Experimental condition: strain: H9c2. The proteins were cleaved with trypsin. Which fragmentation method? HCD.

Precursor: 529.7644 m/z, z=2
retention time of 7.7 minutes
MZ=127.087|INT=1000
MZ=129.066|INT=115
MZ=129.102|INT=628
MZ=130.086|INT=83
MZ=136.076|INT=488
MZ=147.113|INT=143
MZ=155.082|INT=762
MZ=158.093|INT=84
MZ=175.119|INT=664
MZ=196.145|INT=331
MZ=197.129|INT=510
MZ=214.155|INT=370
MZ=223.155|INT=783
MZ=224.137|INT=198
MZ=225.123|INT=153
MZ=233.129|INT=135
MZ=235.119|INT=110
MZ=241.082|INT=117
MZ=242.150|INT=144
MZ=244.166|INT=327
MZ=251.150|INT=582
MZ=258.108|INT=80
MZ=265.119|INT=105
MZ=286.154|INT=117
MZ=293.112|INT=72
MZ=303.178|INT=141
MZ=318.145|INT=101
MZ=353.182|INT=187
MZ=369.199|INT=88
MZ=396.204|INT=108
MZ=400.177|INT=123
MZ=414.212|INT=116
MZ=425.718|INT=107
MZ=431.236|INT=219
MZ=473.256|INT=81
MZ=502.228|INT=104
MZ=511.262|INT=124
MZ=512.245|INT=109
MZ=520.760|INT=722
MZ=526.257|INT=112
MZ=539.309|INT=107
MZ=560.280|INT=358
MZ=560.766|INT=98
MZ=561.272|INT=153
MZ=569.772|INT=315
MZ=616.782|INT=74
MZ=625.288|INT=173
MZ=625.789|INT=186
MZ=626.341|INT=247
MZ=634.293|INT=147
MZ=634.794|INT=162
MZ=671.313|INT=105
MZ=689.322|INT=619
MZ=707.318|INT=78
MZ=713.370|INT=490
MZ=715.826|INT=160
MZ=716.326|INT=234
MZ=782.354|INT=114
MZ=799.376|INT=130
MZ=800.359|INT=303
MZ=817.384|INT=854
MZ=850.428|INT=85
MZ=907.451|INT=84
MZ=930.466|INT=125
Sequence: QLQEEQQR (secure, 99%)
Mods: none
Elemental formula: C42H71N15O17
Calculated mass: 1057.5152 Da
Bond coverage: 7 of 7
Residues the ladder does not order: none
Identified fragments: y(1)-NH3 (158.093); y(1) (175.119); a(2) (214.155); b(2)-H2O (224.137); b(2)-NH3 (225.123); b(2) (242.150); y(2)-NH3 (286.154); y(2) (303.178); b(3)-NH3 (353.182); y(3)-NH3 (414.212); y(3) (431.236); p-H2O²⁺ (520.760); y(4) (560.280); y(5)-H2O (671.313); y(5) (689.322); y(6)-H2O (799.376); y(6)-NH3 (800.359); y(6) (817.384); y(7) (930.466)
Probably mixed in: GPYESGSGHSSGLGHR/3 at m/z 528.91, with b(2) (155.082); b(3) (318.145); y(3) (369.199); y(5) (539.309); y(6) (626.341); y(7) (713.370); y(8) (850.428); y(9) (907.451)